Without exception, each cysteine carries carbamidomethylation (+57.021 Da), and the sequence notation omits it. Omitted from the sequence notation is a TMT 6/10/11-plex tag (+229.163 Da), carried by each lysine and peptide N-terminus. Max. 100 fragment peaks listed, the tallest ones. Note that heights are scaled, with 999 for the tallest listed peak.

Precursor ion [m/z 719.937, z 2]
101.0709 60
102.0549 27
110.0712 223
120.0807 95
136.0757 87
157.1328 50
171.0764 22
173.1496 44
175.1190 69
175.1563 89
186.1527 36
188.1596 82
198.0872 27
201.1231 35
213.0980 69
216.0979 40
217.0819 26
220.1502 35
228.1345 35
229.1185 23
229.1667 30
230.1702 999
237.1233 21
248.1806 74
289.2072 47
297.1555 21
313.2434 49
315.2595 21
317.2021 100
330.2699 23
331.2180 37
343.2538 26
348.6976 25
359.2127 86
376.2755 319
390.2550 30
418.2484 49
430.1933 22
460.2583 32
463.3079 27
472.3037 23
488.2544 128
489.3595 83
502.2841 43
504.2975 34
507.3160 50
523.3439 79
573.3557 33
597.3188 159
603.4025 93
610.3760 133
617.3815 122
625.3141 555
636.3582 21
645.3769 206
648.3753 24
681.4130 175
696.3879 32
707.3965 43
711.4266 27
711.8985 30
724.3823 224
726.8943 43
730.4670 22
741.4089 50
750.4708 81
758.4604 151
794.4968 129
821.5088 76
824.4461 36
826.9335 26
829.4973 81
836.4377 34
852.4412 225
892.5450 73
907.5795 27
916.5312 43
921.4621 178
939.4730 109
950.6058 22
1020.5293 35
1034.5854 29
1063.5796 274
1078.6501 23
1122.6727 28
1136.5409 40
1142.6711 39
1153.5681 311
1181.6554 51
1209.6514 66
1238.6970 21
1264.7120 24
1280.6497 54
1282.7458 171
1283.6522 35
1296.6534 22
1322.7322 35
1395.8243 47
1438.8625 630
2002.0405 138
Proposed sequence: STNIIASFK
Chance of being right: 99%
Runners-up: none
Modified residues: only the fixed ones
Monoisotopic mass: 1437.8597 Da
Intensity explained: 39%
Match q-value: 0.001
Protein match: Potassium-transporting ATPase alpha chain 1 (ATP4A, P20648)
Organism: Homo sapiens
Residues the ladder does not order: none
Peaks accounted for:
| m/z | ion |
|---|---|
| 230.17 | whole tag |
| 1438.86 | parent+ |
| 376.28 | y1+ |
| 645.38 | b4+ |
| 681.41 | y4+ |
| 758.46 | b5+ |
| 610.38 | y3+ |
| 794.50 | y5+ |
| 617.38 | a4+ |
| 317.20 | b1+ |
| 120.08 | immonium F |
| 829.50 | b6+ |
| 523.34 | y2+ |
| 418.25 | b2+ |
| 289.21 | a1+ |
| 916.53 | b7+ |
| 504.30 | a3+ |
| 390.26 | a2+ |
| 1122.67 | y8+ |
| 907.58 | y6+ |
| 711.43 | parent-NH3++ |
| 730.47 | a5+ |

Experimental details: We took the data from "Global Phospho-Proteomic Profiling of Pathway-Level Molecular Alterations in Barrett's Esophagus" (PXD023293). The analysed material came from Homo sapiens. Experimental condition: material: esophageal biopsy; multiplexed: Barrett's esophagus, paired adjacent normal and non-Barrett's control biopsies. Digestion was done with trypsin. Spectra were acquired on Q Exactive HF-X. Multiply charged fragments may be listed at their singly charged m/z, since the data were charge-deconvoluted.